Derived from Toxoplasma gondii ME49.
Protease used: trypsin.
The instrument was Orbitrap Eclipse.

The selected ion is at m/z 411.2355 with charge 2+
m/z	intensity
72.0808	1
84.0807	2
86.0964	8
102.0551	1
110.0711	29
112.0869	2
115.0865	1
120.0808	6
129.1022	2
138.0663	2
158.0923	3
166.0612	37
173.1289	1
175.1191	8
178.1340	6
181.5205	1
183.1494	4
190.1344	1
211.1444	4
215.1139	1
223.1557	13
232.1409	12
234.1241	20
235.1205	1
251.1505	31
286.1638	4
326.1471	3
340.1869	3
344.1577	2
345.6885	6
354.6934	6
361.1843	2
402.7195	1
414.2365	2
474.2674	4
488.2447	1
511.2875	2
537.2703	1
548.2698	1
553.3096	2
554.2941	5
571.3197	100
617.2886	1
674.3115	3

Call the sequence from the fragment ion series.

The precursor ion (m/z 411.2355, charge 2+) has a neutral mass of 820.456 Da.

y ladder, starting at 19.018 for water plus a proton, read from the C-terminus:
y1 175.1191: +156.1013 = R
y2 232.1409: +57.0218 = G
y3 361.1843: +129.0434 = E
y4 474.2674: +113.0831 = L/I
y5 571.3197: +97.0523 = P
Last y ion to MH+: 250.14 = tentatively H + L/I, order unknown

Putting the steps together: [gap 250.14]PLEGR. This is not a full sequence. L stands for leucine or isoleucine, which have the same mass.

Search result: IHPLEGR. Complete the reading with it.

IH accounts for the 250.14 gap (calc. 250.143).
The whole peptide comes to 820.456 Da, against 820.456 measured.

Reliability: 0.99
Marked peaks: 175.12 is y1 | 232.14 is y2 | 361.18 is y3 | 474.27 is y4 | 571.32 is y5 | 286.16 is y5(2+) | 354.69 is y6(2+) | 251.15 is b2 | 158.09 is y1-NH3 | 215.11 is y2-NH3 | 344.16 is y3-NH3 | 553.31 is y5-H2O | 554.29 is y5-NH3 | 345.69 is y6-H2O(2+) | 223.16 is a2 | 402.72 is precursor-NH3(2+) | 183.15 is int(PL-CO) | 211.14 is int(PL) | 235.12 is int(HP) | 340.19 is int(PLE) | 86.10 is immonium L/I | 102.06 is immonium E | 110.07 is immonium H | 112.09 is immonium R-NH3